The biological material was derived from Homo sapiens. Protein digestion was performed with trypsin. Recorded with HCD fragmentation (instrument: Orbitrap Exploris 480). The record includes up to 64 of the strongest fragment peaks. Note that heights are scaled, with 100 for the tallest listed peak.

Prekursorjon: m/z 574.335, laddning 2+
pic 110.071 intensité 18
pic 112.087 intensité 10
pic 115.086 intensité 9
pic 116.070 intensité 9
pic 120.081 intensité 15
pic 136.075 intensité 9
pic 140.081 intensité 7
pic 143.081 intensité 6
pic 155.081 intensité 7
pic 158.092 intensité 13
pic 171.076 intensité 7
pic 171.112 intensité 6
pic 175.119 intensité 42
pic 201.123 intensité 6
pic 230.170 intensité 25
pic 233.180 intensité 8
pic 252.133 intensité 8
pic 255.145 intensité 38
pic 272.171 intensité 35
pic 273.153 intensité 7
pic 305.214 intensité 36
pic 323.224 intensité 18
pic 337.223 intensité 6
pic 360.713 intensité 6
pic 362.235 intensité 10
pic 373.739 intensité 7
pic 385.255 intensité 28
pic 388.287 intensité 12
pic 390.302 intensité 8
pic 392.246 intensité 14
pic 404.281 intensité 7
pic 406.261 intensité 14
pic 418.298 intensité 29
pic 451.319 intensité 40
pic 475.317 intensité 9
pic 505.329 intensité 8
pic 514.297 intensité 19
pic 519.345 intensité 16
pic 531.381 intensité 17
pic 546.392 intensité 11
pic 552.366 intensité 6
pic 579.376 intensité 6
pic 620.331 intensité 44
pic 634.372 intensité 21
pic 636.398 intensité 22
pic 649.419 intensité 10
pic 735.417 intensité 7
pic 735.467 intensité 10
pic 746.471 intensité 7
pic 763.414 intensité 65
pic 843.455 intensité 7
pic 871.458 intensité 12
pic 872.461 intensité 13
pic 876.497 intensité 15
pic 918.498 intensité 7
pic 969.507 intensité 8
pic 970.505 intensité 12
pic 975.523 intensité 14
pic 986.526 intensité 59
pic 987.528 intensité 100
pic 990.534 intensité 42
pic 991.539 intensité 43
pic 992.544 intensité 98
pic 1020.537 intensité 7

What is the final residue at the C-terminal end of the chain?
R, arginine.

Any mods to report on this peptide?
Yes. Modification entry: a TMTpro tag on the N-terminus.

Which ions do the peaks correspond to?
175.119: y1, 272.171: y2, 385.255: y3, 514.297: y4, 392.246: b1, 505.329: b2, 634.372: b3, 763.414: b4, 876.497: b5, 158.092: y1-NH3, 255.145: y2-NH3, 735.417: a4, 112.087: R-NH3 immonium, 305.214: whole tag

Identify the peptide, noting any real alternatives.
{"(tmtpro)-SLEEIPR": "99%"}

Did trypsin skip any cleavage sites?
No missed cleavages.